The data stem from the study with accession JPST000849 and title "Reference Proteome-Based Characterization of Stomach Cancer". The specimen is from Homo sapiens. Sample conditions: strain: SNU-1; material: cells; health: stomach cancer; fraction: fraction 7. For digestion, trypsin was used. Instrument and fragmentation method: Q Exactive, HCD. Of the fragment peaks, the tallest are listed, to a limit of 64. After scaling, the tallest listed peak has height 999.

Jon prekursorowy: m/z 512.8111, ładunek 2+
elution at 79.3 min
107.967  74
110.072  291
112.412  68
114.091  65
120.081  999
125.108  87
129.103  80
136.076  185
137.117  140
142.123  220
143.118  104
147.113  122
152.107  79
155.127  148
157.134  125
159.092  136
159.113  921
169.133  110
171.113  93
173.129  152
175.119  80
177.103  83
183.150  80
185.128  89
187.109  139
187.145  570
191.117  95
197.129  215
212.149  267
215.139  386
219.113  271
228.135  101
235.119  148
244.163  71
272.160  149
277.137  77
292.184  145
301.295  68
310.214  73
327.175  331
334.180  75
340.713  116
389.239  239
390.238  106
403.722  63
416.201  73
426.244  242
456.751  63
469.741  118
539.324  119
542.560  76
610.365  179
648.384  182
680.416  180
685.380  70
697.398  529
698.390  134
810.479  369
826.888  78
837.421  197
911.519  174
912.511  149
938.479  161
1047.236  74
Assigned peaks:
y1 +K[Label:13C(6)15N(2)]: 155.127
y2 +G: 212.149
y3 +D: 327.175
y4 +V: 426.244
y5 +L: 539.324
y6 +A: 610.365
y7 +S: 697.398
y8 +L: 810.479
b2 +LT: 215.139
y1-H2O: 137.117
b2-H2O: 197.129
b3-H2O: 310.214
a2: 187.145
int LSA: 272.160
Candidate sequences:
  LTLSALVDGK[Label:13C(6)15N(2)] | near certain, 99%
Mass error: +2.0 ppm
Bond coverage: 8 of 9
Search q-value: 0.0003
Precursor neutral mass: 1023.608 Da